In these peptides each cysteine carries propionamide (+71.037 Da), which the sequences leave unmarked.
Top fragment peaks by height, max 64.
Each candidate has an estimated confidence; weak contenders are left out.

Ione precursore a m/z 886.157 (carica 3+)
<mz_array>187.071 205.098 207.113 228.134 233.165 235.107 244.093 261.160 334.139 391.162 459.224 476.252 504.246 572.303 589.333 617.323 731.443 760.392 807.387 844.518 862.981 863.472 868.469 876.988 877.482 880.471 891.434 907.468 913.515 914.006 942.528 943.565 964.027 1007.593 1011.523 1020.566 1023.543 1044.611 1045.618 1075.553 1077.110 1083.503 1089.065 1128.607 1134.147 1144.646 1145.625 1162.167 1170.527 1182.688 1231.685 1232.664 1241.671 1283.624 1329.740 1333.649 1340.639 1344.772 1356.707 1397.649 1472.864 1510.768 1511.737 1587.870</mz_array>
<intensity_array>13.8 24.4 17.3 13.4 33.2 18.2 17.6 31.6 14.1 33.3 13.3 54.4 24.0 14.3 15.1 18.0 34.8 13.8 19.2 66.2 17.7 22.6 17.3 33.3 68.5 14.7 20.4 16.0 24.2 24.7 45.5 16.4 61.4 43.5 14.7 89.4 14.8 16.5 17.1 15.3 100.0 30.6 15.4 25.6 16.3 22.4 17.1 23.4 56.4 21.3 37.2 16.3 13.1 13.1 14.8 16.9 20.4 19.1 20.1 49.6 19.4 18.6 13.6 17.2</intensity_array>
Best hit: FGEGIIITTHDKLSHYLTLLTQR
Estimated confidence: confident, 99%
Mods: none
Elemental formula: C121H194N32O35
Bond coverage: 17 of 22
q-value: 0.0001
Source protein: Activating signal cointegrator 1 complex subunit 3 (ASCC3, Q8N3C0)
Taxon: Homo sapiens
Residues the ladder does not order: F1-G2, T18-Q22
Identified fragments: 1077.110 y18 2+ | 1020.566 y17 2+ | 844.518 y7 | 964.027 y16 2+ | 476.252 a5 | 1007.593 y8 | 1231.685 y10 | 731.443 y6 | 391.162 b4 | 205.098 b2 | 913.515 y15 2+ | 504.246 b5 | 1162.167 y20 2+ | 1144.646 y9 | 1472.864 y12 | 1344.772 y11 | 617.323 b6 | 862.981 y14 2+ | 244.093 internal-GEG | 1587.870 y13 | 1232.664 b22-H2O 2+ | 589.333 a6 | 880.471 parent-NH3 3+ | 334.139 b3 | 187.071 internal-GE | 1241.671 b22 2+

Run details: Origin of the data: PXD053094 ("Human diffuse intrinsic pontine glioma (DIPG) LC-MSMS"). Organism of origin: Homo sapiens. The enzyme used for digestion was trypsin. Spectra from Q Exactive HF, fragmentation method HCD.